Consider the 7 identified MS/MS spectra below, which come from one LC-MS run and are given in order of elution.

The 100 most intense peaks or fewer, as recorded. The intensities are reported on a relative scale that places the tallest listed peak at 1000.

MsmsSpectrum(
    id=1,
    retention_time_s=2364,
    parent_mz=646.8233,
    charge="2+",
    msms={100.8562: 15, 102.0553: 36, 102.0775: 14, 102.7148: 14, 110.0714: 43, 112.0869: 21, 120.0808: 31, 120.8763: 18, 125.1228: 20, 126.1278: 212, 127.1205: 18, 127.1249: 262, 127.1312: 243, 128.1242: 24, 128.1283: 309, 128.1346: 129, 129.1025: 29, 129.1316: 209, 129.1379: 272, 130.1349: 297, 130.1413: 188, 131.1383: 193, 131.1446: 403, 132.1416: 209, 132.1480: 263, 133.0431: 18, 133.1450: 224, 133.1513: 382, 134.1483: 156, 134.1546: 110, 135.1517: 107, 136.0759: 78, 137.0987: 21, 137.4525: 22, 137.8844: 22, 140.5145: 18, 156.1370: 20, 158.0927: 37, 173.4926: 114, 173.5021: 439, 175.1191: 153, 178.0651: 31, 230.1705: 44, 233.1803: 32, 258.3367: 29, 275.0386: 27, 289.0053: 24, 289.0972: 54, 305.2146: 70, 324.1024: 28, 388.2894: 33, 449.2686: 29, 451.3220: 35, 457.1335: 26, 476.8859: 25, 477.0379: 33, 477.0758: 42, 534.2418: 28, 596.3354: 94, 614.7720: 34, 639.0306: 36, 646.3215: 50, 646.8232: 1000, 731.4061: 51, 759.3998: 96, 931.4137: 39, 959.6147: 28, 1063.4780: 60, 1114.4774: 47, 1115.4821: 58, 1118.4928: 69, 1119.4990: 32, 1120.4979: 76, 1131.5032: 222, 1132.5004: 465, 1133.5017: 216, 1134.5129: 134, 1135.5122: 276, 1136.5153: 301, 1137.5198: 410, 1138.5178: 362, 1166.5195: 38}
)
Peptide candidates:
1) (tmtpro)-GSFYC(cam)QAR [high]
Monoisotopic mass: 1291.6304 Da
Mass error: +1.3 ppm
Cleavages seen: 5 of 7
Protein: Fibulin-2 (Fbln2, P37889)
Peak assignments: immonium R-NH3 (112.0869), immonium F (120.0808), reporter (126.1278), reporter (127.1205), reporter (127.1249), reporter (127.1312), reporter (128.1242), reporter (128.1283), reporter (128.1346), reporter (129.1316), reporter (129.1379), reporter (130.1349), reporter (130.1413), reporter (131.1383), reporter (131.1446), reporter (132.1416), reporter (132.1480), immonium C(cam) (133.0431), reporter (133.1450), reporter (133.1513), reporter (134.1483), reporter (134.1546), reporter (135.1517), immonium Y (136.0759), y1-NH3+ (158.0927), y1+ (175.1191), cleaved tag (305.2146), b2+ (449.2686), y4+ (534.2418), b3+ (596.3354), prec++ (646.8232), a4+ (731.4061), b4+ (759.3998), y7+ (931.4137)

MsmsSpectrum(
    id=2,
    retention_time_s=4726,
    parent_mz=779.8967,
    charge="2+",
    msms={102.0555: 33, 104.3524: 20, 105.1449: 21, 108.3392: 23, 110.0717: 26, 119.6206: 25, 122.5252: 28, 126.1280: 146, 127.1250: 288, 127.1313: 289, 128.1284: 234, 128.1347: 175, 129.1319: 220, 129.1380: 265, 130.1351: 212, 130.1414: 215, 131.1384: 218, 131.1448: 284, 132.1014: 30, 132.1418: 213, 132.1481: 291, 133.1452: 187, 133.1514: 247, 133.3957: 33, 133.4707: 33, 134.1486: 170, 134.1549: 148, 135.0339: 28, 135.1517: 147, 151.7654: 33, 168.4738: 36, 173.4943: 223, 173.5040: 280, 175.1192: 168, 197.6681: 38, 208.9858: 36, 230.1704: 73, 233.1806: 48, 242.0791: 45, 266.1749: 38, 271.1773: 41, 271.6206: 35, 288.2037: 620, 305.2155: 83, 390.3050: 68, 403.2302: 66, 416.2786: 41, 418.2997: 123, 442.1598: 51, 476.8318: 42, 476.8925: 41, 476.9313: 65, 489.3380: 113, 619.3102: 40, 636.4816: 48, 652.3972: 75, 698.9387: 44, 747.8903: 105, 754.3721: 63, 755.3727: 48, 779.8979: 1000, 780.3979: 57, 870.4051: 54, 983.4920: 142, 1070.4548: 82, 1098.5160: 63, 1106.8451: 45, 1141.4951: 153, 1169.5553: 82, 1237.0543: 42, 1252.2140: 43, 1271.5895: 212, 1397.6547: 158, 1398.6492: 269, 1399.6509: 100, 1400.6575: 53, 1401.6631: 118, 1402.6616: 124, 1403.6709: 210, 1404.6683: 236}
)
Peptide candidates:
1) (tmtpro)-LAYC(cam)QSEDLR [very high]
Monoisotopic mass: 1557.7782 Da
Mass error: +0.4 ppm
Cleavages seen: 7 of 9
Protein: DNA primase large subunit (Prim2, P33610)
Peak assignments: immonium E (102.0555), reporter (126.1280), reporter (127.1250), reporter (127.1313), reporter (128.1284), reporter (128.1347), reporter (129.1319), reporter (129.1380), reporter (130.1351), reporter (130.1414), reporter (131.1384), reporter (131.1448), reporter (132.1418), reporter (132.1481), reporter (133.1452), reporter (133.1514), reporter (134.1486), reporter (134.1549), reporter (135.1517), y1+ (175.1192), y2-NH3+ (271.1773), y2+ (288.2037), cleaved tag (305.2155), a1+ (390.3050), y3+ (403.2302), b1+ (418.2997), b2+ (489.3380), y5+ (619.3102), b3+ (652.3972), prec++ (779.8979), prec++ isotope (780.3979), y8+ (1070.4548), y9+ (1141.4951), b8+ (1271.5895)

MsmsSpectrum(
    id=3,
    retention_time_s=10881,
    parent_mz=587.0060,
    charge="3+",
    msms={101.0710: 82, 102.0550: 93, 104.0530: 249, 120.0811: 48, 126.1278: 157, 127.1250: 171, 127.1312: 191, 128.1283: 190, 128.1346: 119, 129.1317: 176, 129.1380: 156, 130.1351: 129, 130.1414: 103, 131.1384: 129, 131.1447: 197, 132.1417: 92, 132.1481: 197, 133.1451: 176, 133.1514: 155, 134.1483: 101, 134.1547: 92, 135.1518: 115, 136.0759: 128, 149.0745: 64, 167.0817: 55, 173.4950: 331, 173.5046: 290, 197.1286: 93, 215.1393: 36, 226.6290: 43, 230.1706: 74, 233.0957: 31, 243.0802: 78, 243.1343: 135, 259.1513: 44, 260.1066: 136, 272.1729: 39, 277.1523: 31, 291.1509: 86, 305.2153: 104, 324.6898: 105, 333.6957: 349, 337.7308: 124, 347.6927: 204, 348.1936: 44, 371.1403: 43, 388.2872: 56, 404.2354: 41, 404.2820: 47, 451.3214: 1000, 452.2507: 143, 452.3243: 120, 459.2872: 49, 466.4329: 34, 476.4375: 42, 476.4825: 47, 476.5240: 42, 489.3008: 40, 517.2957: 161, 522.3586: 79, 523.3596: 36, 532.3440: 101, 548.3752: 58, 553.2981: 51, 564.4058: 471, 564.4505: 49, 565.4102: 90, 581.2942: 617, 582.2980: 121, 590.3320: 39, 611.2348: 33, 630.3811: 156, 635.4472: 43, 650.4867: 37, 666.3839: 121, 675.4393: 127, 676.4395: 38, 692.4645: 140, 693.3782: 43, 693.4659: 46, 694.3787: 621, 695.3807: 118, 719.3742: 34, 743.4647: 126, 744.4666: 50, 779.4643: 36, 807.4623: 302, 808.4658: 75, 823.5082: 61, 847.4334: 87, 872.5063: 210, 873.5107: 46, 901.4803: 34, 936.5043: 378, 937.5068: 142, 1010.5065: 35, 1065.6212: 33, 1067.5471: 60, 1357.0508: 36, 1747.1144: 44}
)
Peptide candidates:
1) (tmtpro)-M(ox)EILEMQLK(tmtpro) [very high]
Monoisotopic mass: 1757.9917 Da
Mass error: +2.6 ppm
Cleavages seen: 8 of 8
Protein: Tropomyosin alpha-4 chain (Tpm4, Q6IRU2)
Peak assignments: immonium Q (101.0710), immonium E (102.0550), immonium M (104.0530), reporter (126.1278), reporter (127.1250), reporter (127.1312), reporter (128.1283), reporter (128.1346), reporter (129.1317), reporter (129.1380), reporter (130.1351), reporter (130.1414), reporter (131.1384), reporter (131.1447), reporter (132.1417), reporter (132.1481), reporter (133.1451), reporter (133.1514), reporter (134.1483), reporter (134.1547), reporter (135.1518), internal EI-CO (215.1393), internal EI (243.1343), internal MQ (260.1066), cleaved tag (305.2153), y1+ (451.3214), b1+ (452.2507), y1+ isotope (452.3243), b2-CH4SO+ (517.2957), a2+ (553.2981), y2+ (564.4058), y2+ isotope (565.4102), b2+ (581.2942), b2+ isotope (582.2980), b3-CH4SO+ (630.3811), a3+ (666.3839), y3-NH3+ (675.4393), y3-NH3+ isotope (676.4395), y3+ (692.4645), y3+ isotope (693.4659), b3+ (694.3787), b3+ isotope (695.3807), b4-CH4SO+ (743.4647), b4-CH4SO+ isotope (744.4666), a4+ (779.4643), b4+ (807.4623), b4+ isotope (808.4658), y4+ (823.5082), b5-CH4SO+ (872.5063), b5-CH4SO+ isotope (873.5107), b5+ (936.5043), b5+ isotope (937.5068), b6+ (1067.5471)

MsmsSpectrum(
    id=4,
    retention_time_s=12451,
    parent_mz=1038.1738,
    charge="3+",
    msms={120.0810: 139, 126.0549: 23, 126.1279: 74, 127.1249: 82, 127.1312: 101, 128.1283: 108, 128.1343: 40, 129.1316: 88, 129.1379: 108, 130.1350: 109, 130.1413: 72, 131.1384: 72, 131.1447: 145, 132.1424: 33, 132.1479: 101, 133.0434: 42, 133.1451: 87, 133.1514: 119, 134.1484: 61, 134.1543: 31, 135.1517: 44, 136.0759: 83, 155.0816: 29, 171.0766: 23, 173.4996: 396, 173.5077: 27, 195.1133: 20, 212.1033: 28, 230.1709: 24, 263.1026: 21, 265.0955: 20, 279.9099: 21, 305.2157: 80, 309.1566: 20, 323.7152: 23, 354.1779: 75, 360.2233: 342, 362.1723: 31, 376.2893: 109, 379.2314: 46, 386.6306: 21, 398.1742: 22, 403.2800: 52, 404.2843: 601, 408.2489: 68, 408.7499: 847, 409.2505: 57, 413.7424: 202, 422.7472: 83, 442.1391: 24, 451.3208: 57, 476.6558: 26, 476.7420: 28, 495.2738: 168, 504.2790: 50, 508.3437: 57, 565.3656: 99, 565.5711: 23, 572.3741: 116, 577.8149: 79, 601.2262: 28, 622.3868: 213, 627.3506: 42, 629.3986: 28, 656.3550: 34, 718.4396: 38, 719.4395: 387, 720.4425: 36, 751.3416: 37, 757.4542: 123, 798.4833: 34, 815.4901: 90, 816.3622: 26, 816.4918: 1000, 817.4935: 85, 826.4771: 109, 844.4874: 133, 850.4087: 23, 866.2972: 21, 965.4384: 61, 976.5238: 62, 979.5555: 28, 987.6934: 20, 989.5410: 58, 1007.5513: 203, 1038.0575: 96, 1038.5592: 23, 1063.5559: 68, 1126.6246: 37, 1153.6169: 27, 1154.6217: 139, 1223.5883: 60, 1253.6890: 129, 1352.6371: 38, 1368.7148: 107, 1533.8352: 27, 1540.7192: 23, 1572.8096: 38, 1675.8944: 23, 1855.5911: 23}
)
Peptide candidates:
1) (tmtpro)-VPAGQSYFVDFGSTEC(cam)SC(cam)PPGGGK(tmtpro) [very high]
Monoisotopic mass: 3111.4927 Da
Mass error: +2.2 ppm
Cleavages seen: 20 of 23
Protein: Fibulin-2 (Fbln2, P37889)
Peak assignments: immonium F (120.0810), reporter (126.1279), reporter (127.1249), reporter (127.1312), reporter (128.1283), reporter (128.1343), reporter (129.1316), reporter (129.1379), reporter (130.1350), reporter (130.1413), reporter (131.1384), reporter (131.1447), reporter (132.1424), reporter (132.1479), immonium C(cam) (133.0434), reporter (133.1451), reporter (133.1514), reporter (134.1484), reporter (134.1543), reporter (135.1517), immonium Y (136.0759), internal PG (155.0816), internal PP (195.1133), internal PGG (212.1033), internal DF (263.1026), cleaved tag (305.2157), internal PPGG (309.1566), internal PAGQ (354.1779), y5++ (360.2233), internal FVD (362.1723), a1+ (376.2893), internal SYF (398.1742), b1+ (404.2843), y6++ (408.7499), y6++ isotope (409.2505), y1+ (451.3208), y2+ (508.3437), y3+ (565.3656), b3+ (572.3741), y4+ (622.3868), b4+ (629.3986), y5+ (719.4395), y5+ isotope (720.4425), b5+ (757.4542), y6+ (816.4918), y6+ isotope (817.4935), b6-H2O+ (826.4771), b6+ (844.4874), y7+ (976.5238), a7+ (979.5555), b7-H2O+ (989.5410), b7+ (1007.5513), y8+ (1063.5559), a8+ (1126.6246), b8+ (1154.6217), y9+ (1223.5883), b9+ (1253.6890), y10+ (1352.6371), b10+ (1368.7148), y12+ (1540.7192), b12+ (1572.8096)

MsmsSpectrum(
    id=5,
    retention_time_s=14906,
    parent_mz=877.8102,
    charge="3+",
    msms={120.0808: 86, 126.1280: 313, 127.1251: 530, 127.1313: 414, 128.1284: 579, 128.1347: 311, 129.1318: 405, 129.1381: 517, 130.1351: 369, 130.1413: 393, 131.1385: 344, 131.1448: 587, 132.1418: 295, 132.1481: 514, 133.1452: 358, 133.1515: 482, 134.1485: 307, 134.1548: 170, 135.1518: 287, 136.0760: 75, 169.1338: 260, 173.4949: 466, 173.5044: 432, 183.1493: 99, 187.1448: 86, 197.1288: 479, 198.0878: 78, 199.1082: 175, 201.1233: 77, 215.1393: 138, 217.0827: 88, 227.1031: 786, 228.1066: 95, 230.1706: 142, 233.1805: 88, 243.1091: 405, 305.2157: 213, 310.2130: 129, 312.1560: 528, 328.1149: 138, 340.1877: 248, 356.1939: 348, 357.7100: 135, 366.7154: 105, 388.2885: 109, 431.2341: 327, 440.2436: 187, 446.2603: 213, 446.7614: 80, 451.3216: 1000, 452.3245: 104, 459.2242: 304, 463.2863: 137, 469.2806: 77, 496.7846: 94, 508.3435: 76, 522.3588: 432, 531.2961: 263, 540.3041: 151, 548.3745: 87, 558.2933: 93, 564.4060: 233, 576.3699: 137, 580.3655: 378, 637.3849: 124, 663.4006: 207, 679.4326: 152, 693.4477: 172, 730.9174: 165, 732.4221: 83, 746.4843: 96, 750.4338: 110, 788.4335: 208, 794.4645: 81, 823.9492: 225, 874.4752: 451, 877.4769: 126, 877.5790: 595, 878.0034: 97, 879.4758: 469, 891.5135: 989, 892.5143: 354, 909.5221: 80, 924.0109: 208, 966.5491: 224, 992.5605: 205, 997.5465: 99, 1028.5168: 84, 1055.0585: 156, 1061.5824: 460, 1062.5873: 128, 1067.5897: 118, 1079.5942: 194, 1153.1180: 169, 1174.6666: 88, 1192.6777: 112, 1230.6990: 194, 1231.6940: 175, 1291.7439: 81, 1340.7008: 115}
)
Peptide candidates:
1) (tmtpro)-SALSSELSLVGDTTGDTLEK(tmtpro) [very high]
Monoisotopic mass: 2630.4148 Da
Mass error: -2.3 ppm
Cleavages seen: 15 of 19
Protein: Histone lysine acetyltransferase CREBBP (Crebbp, P45481)
Peak assignments: reporter (126.1280), reporter (127.1251), reporter (127.1313), reporter (128.1284), reporter (128.1347), reporter (129.1318), reporter (129.1381), reporter (130.1351), reporter (130.1413), reporter (131.1385), reporter (131.1448), reporter (132.1418), reporter (132.1481), reporter (133.1452), reporter (133.1515), reporter (134.1485), reporter (134.1548), reporter (135.1518), cleaved tag (305.2157), y5-H2O++ (446.2603), y5-H2O++ isotope (446.7614), y1+ (451.3216), y1+ isotope (452.3245), b2+ (463.2863), a3+ (548.3745), b3+ (576.3699), y2+ (580.3655), b4+ (663.4006), y3+ (693.4477), b5-H2O+ (732.4221), b5+ (750.4338), b6+ (879.4758), y5-H2O+ (891.5135), y5-H2O+ isotope (892.5143), y5+ (909.5221), y6+ (966.5491), b7+ (992.5605), b8-H2O+ (1061.5824), b8-H2O+ isotope (1062.5873), y7+ (1067.5897), b8+ (1079.5942), b9-H2O+ (1174.6666), b9+ (1192.6777), b10+ (1291.7439), y10+ (1340.7008)

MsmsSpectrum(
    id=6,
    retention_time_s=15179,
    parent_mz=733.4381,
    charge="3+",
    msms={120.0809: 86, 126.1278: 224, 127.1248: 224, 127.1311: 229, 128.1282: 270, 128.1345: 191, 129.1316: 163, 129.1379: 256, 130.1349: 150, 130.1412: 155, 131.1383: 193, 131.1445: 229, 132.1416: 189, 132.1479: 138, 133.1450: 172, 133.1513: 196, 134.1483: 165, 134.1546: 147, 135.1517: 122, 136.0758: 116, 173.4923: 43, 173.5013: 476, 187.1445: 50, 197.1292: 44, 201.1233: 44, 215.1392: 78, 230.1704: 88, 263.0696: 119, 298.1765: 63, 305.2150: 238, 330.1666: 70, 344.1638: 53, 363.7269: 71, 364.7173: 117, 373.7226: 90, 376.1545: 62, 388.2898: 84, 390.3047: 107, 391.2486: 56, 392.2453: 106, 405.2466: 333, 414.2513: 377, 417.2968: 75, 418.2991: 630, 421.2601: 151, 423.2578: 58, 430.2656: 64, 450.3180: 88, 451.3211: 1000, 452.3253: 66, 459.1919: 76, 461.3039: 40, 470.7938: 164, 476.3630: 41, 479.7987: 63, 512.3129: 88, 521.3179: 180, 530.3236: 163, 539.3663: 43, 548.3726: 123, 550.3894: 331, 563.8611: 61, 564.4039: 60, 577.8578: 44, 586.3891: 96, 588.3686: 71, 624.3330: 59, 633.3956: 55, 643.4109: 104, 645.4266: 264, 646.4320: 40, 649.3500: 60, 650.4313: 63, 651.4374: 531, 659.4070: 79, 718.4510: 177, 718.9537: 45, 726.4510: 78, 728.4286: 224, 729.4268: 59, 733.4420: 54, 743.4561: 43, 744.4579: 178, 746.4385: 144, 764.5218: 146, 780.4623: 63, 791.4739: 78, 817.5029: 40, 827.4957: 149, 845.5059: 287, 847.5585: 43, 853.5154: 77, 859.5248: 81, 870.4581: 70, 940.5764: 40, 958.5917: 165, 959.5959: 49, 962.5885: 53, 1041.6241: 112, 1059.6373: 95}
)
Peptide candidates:
1) (tmtpro)-IPAGTTLTLDM(ox)LTVK(tmtpro) [very high]
Monoisotopic mass: 2197.2889 Da
Mass error: +1.6 ppm
Cleavages seen: 11 of 14
Protein: N-acetylneuraminate-9-phosphate synthase (Nans, Q99J77)
Peak assignments: reporter (126.1278), reporter (127.1248), reporter (127.1311), reporter (128.1282), reporter (128.1345), reporter (129.1316), reporter (129.1379), reporter (130.1349), reporter (130.1412), reporter (131.1383), reporter (131.1445), reporter (132.1416), reporter (132.1479), reporter (133.1450), reporter (133.1513), reporter (134.1483), reporter (134.1546), reporter (135.1517), cleaved tag (305.2150), internal TLD (330.1666), internal LDM(ox) (376.1545), a1+ (390.3047), b1+ (418.2991), y1+ (451.3211), y1+ isotope (452.3253), y2+ (550.3894), b3+ (586.3891), b4+ (643.4109), y3+ (651.4374), b5-H2O+ (726.4510), prec+++ (733.4420), b5+ (744.4579), y4+ (764.5218), b6-H2O+ (827.4957), b6+ (845.5059), y5-CH4SO+ (847.5585), b7-H2O+ (940.5764), b7+ (958.5917), b7+ isotope (959.5959), y6-CH4SO+ (962.5885), b8-H2O+ (1041.6241), b8+ (1059.6373)

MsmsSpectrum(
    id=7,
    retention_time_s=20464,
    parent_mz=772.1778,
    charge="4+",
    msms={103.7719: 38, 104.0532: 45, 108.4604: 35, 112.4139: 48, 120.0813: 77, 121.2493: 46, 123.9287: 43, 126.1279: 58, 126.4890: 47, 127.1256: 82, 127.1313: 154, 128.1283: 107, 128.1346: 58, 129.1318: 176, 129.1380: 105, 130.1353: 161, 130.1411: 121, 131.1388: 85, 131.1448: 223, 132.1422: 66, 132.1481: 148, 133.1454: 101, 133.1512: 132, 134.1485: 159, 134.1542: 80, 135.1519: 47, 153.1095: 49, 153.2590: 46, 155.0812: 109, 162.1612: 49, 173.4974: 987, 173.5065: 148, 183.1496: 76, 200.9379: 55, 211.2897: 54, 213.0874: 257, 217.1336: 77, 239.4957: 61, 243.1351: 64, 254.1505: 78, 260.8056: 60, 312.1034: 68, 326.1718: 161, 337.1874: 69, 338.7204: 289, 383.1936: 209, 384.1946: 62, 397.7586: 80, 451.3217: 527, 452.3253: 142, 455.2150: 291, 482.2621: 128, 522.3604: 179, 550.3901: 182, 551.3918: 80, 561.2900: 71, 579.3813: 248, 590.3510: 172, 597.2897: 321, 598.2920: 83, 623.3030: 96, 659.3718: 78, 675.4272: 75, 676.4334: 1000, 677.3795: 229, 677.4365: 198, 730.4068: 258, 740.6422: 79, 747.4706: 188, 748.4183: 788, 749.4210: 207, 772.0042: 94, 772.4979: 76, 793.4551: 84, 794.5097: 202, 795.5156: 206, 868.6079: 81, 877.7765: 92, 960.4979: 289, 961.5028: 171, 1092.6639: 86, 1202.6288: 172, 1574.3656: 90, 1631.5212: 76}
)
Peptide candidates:
1) (tmtpro)-GEVSAPDLEVSLPGVEVDIQAPGAK(tmtpro) [high]
Monoisotopic mass: 3084.6840 Da
Mass error: -0.6 ppm
Cleavages seen: 10 of 24
Protein: AHNAK nucleoprotein 2 (Ahnak2, A0A7N9VR94)
Peak assignments: reporter (126.1279), reporter (127.1256), reporter (127.1313), reporter (128.1283), reporter (128.1346), reporter (129.1318), reporter (129.1380), reporter (130.1353), reporter (130.1411), reporter (131.1388), reporter (131.1448), reporter (132.1422), reporter (132.1481), reporter (133.1454), reporter (133.1512), reporter (134.1485), reporter (134.1542), reporter (135.1519), internal PG (155.0812), internal PD (213.0874), internal LE (243.1351), internal PGV (254.1505), internal PDL (326.1718), y4++ (338.7204), internal PGVE (383.1936), internal PGVE isotope (384.1946), y1+ (451.3217), y1+ isotope (452.3253), internal PDLE (455.2150), internal PGVEV (482.2621), y2+ (522.3604), y3+ (579.3813), b3+ (590.3510), internal PGVEVD (597.2897), internal PGVEVD isotope (598.2920), b4-H2O+ (659.3718), y4+ (676.4334), b4+ (677.3795), y4+ isotope (677.4365), b5-H2O+ (730.4068), y5+ (747.4706), b5+ (748.4183), b5+ isotope (749.4210), b7+ (960.4979), b7+ isotope (961.5028), b9+ (1202.6288)

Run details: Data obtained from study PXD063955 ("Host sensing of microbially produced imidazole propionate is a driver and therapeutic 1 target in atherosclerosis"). This one is from Mus musculus. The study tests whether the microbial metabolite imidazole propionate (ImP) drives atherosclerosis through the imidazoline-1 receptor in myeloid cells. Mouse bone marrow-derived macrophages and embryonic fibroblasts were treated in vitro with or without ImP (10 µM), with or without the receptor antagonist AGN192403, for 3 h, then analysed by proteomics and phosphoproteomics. The sample was digested using trypsin. Data were collected with HCD fragmentation on Orbitrap Fusion.